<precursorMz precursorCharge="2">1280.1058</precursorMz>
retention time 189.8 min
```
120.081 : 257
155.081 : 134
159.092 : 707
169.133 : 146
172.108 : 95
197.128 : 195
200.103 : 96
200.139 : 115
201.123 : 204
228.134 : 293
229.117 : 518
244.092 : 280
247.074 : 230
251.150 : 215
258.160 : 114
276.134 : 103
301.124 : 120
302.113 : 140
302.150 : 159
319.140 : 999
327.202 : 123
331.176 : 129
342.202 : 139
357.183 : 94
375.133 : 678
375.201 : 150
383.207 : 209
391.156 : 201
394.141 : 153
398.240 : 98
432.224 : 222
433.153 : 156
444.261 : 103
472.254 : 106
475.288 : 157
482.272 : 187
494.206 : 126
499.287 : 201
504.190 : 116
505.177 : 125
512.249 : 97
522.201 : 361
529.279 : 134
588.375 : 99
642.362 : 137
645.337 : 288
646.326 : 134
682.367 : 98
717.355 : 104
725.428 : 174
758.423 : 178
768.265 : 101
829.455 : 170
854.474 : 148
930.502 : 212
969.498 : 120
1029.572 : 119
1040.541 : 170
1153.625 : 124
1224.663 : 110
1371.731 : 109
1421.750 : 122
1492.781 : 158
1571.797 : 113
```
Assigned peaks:
- 120.08: Imm-F
- 159.09: Imm-W
- 200.14: internal LN-CO
- 201.12: internal VT
- 228.13: internal LN
- 244.09: internal DQ
- 247.07: b2
- 251.15: internal IH
- 276.13: internal QF
- 302.11: internal DW
- 319.14: y2
- 327.20: internal LNV
- 375.13: b3
- 394.14: internal FMD
- 398.24: internal ALNV
- 432.22: y3
- 433.15: internal MDW
- 472.25: internal WLAT
- 494.21: a4
- 504.19: b4-H2O
- 505.18: b4-NH3
- 522.20: b4
- 645.34: y5
- 758.42: y6
- 768.27: b6
- 829.46: y7
- 930.50: y8
- 1029.57: y9
- 1421.75: y12
- 1492.78: y13
Leading candidate: MDQFMDWLATQYVTALNVIHY - 0.99
Molecular formula: C118H171N27O33S2
Organism: Proteus mirabilis

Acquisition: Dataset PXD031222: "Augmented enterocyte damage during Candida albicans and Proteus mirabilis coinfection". Organisms in this study: Candida albicans and Proteus mirabilis HI4320. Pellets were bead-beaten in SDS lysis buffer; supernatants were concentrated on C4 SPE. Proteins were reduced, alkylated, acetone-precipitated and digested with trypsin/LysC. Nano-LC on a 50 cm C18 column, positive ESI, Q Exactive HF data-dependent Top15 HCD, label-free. Sample details: strain: HI4320; medium: KBM cell culture medium; treatment: none (unconditioned medium); time: 5 h. Protease: trypsin. Spectrometer: Q Exactive HF.